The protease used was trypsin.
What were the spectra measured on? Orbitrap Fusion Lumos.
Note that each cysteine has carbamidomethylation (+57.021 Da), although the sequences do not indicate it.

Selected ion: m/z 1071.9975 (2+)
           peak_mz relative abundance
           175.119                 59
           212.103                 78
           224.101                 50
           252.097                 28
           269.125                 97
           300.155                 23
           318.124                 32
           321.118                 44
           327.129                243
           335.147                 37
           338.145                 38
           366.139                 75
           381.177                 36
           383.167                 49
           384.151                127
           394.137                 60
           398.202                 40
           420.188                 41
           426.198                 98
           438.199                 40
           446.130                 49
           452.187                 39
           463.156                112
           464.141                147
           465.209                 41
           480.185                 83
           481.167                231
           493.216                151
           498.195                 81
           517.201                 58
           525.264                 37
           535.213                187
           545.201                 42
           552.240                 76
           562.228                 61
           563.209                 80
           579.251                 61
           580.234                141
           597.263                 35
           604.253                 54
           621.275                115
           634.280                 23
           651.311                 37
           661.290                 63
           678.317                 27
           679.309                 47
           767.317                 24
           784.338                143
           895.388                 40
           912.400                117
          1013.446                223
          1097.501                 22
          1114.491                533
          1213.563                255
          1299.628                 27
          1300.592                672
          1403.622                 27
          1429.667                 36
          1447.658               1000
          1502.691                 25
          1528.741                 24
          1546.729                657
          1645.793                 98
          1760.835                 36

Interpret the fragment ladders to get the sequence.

Taking the precursor at m/z 1071.9975 with its charge of 2+, we get a neutral mass of 2141.980 Da.

With water plus a proton (19.018) as the starting point, the y ladder from the C-terminus reads:
y1 175.119: +156.101 = R
y2 335.147: +160.028 = C(+57.02)
y4 493.216: +158.069 = possibly A + S, or G + T
y5 621.275: +128.059 = Q
y6 784.338: +163.063 = Y
y7 912.400: +128.062 = Q
y8 1013.446: +101.046 = T
y9 1114.491: +101.045 = T
y10 1213.563: +99.072 = V
y11 1300.592: +87.029 = S
y12 1447.658: +147.066 = F
y13 1546.729: +99.071 = V
y14 1645.793: +99.064 = V
y15 1760.835: +115.042 = D
From the end of the y ladder to the whole peptide (MH+): 382.15 = a stretch of undetermined residues

b ladder from the N-terminus, baseline proton = 1.007:
b 269.125: +268.118 = possibly H + M
b 383.167: +114.042 = N
b 498.195: +115.028 = D
b 597.263: +99.068 = V

The steps fix <gap 268.118>NDVVFSVTTQYQ<gap 158.069>CR, where a mass stands for residues that they leave open.

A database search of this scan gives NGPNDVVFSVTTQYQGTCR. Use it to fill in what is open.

NGP accounts for the 268.118 gap (calc. 268.117).
GT accounts for the 158.069 gap (calc. 158.069).
Total: 2141.980 Da calculated, 2141.980 Da from the precursor.

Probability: 0.99
Assignments: 175.119 y1; 335.147 y2; 493.216 y4; 621.275 y5; 784.338 y6; 912.400 y7; 1013.446 y8; 1114.491 y9; 1213.563 y10; 1300.592 y11; 1447.658 y12; 1546.729 y13; 1645.793 y14; 1760.835 y15; 269.125 b3; 383.167 b4; 498.195 b5; 597.263 b6; 318.124 y2-NH3; 604.253 y5-NH3; 767.317 y6-NH3; 1429.667 y12-H2O; 252.097 b3-NH3; 366.139 b4-NH3; 480.185 b5-H2O; 481.167 b5-NH3; 579.251 b6-H2O; 580.234 b6-NH3; 678.317 b7-H2O; 679.309 b7-NH3; 212.103 internal PN; 327.129 internal PND; 384.151 internal GPND; 420.188 internal QYQ; 426.198 internal PNDV; 525.264 internal PNDVV